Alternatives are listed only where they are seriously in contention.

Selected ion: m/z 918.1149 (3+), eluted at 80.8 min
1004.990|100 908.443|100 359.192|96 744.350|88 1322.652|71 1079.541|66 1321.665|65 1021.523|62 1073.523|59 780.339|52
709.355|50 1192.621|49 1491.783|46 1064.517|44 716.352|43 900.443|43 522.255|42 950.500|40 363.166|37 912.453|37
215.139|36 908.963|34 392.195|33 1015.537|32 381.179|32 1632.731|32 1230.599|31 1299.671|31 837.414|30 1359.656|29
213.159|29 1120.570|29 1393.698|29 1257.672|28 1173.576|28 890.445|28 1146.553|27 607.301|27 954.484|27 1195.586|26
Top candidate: FSQMLHPIFEEASDVIKEEYPDK, 0.99
Mods: none
Elemental formula: C125H186N28O40S
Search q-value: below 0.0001
Annotated peaks: 213.159 (internal VI); 359.192 (y3); 363.166 (b3); 522.255 (y4); 607.301 (b5); 716.352 (a6); 744.350 (b6); 780.339 (y6); 908.443 (y7); 954.484 (b8); 1004.990 (y17²⁺); 1021.523 (y8); 1064.517 (y18-H2O²⁺); 1073.523 (y18²⁺); 1120.570 (y9); 1195.586 (y20²⁺); 1230.599 (b10); 1322.652 (y11); 1359.656 (b11); 1393.698 (y12); 1632.731 (b14)

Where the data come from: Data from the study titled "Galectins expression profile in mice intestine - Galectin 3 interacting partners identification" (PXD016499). Biological source: Mus musculus. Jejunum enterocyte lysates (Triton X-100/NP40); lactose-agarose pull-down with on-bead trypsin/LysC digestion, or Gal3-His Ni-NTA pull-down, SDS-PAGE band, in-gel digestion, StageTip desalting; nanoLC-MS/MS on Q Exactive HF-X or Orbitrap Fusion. The sample: strain: C57BL/6; material: jejunum enterocytes. The digest was prepared with trypsin. Ion dissociation was performed by HCD.